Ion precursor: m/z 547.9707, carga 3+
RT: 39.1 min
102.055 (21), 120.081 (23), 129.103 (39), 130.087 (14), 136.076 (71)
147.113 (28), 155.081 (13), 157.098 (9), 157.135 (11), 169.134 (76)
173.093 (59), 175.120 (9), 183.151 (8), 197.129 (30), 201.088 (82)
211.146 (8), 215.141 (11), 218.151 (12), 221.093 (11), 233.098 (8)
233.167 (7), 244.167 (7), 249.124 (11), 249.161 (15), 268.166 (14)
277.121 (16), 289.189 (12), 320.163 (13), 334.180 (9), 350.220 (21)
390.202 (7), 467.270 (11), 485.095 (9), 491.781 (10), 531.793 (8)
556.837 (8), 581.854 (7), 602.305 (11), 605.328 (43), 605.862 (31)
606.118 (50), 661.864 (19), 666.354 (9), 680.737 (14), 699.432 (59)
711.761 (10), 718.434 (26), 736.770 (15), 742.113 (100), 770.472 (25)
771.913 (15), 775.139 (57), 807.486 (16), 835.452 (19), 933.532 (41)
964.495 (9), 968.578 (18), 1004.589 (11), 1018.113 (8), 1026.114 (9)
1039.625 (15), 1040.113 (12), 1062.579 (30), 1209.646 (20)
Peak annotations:
mz,ion
175.120,y1
699.432,y5
350.220,y5^2
770.472,y6
933.532,y7
467.270,y7^2
1062.579,y8
531.793,y8^2
1209.646,y9
605.328,y9^2
661.864,y10^2
771.913,y12^2
157.098,b2
320.163,b3
129.103,a2
334.180,GYL internal
390.202,LFE internal
102.055,imm. E
120.081,imm. F
136.076,imm. Y
First choice: VGYLFEYAPWKLR
Confidence: secure, 99%
Runners-up: nothing close
Chemical formula: C82H116N18O18
Share of listed intensity explained: 35%
Protein match: Methyl-accepting chemotaxis protein (DVU_2738, Q727W6)
Residues: 278-290
Precursor neutral mass: 1640.890 Da

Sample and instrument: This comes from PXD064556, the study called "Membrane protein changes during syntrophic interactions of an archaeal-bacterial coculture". Organisms in this study: Nitratidesulfovibrio vulgaris str. Hildenborough and Methanococcus maripaludis S2. Conditions of this sample: material: whole cells; medium: CCMA medium, anaerobic, 37 °C; time: stationary phase. The digest was prepared with trypsin. Instrument = Orbitrap Exploris 480; fragmentation = HCD.